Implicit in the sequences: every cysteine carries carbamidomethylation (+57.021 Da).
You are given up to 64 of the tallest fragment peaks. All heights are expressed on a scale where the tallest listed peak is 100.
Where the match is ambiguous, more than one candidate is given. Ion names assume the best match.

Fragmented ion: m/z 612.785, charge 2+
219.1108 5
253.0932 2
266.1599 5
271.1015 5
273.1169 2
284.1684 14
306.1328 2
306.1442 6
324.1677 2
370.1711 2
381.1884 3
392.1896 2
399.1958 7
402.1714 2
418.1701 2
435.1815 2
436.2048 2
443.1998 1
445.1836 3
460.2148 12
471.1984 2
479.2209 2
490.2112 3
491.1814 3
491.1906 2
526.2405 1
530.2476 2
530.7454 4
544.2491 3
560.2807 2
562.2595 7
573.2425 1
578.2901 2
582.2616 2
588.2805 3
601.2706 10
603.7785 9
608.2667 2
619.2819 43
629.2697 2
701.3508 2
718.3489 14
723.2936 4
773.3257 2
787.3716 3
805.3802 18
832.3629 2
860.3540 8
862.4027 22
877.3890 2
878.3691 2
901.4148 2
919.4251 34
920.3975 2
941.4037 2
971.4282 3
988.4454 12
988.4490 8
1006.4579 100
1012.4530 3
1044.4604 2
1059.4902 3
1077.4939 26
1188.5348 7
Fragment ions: [(284.17, "y(2) +HK"), (399.20, "y(3) +D"), (562.26, "y(4) +Y"), (619.28, "y(5) +G"), (718.35, "y(6) +V"), (805.38, "y(7) +S"), (862.40, "y(8) +G"), (919.43, "y(9) +G"), (460.21, "y(9)++"), (1006.46, "y(10) +S"), (1077.49, "y(11) +A"), (219.11, "b(2) +FA"), (306.14, "b(3) +S"), (941.40, "b(10)"), (266.16, "y(2)-H2O"), (381.19, "y(3)-H2O"), (544.25, "y(4)-H2O"), (601.27, "y(5)-H2O"), (787.37, "y(7)-H2O"), (901.41, "y(9)-H2O"), (988.45, "y(10)-H2O"), (1059.49, "y(11)-H2O"), (530.25, "y(11)-H2O++"), (402.17, "b(5)-H2O"), (588.28, "b(7)-H2O"), (603.78, "prec-H2O++"), (253.09, "internal-DH"), (273.12, "internal-ASGG")]
Putative peptide: FASGGSVGYDHK, probability 99%
Chemical formula: C54H77N15O18
Cleavages seen: 10 of 11
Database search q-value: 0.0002
Source protein: NAD-specific glutamate dehydrogenase GdhZ (gdhZ, A0A0H3C571)
Observed mass: 1223.555 Da
Termini: one end was not made by the enzyme

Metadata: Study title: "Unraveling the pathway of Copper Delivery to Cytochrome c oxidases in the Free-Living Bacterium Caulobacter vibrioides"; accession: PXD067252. The material is from Caulobacter vibrioides NA1000. Sample conditions: strain: NA1000; material: whole cells. Peptides were produced with trypsin as the protease. Data were collected on timsTOF Pro.